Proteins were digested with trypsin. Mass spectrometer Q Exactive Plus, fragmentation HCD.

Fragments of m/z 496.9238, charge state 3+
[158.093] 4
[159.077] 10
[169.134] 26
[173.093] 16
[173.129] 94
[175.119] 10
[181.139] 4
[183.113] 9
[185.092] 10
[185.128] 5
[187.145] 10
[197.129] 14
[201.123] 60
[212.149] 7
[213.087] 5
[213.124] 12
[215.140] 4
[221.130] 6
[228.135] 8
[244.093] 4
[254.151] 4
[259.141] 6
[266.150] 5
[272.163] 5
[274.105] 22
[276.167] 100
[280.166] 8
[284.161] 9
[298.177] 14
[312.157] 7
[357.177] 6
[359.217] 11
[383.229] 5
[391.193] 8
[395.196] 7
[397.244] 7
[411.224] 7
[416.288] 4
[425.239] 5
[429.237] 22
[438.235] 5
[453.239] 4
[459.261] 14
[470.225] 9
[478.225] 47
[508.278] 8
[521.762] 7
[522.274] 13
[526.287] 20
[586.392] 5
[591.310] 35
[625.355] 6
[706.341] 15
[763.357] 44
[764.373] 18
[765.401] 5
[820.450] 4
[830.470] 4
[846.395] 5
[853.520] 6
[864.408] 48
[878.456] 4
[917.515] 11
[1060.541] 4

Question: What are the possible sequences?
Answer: TVLDPVTGDLSDTR
ID confidence: very strong
Could also be: nothing close

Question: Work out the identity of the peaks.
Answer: y1-NH3 at 158.093, int TG at 159.077, int PV-CO at 169.134, a2 at 173.129, y1 at 175.119, b2-H2O at 183.113, int DP-CO at 185.092, int PV at 197.129, b2 at 201.123, int DP at 213.087, y2-NH3 at 259.141, int TGD at 274.105, y2 at 276.167, int PVT-H2O at 280.166, int PVT at 298.177, int DPV at 312.157, y3 at 391.193, b4-H2O at 411.224, int VLDP at 425.239, b4 at 429.237, int PVTGD at 470.225, y4 at 478.225, b5-H2O at 508.278, y10-H2O^2 at 521.762, b5 at 526.287, y5 at 591.310, b6 at 625.355, y6 at 706.341, y7 at 763.357, y8-H2O at 846.395, y8 at 864.408

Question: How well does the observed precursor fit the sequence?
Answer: The m/z calculates to 496.9229, so the error is +1.9 ppm.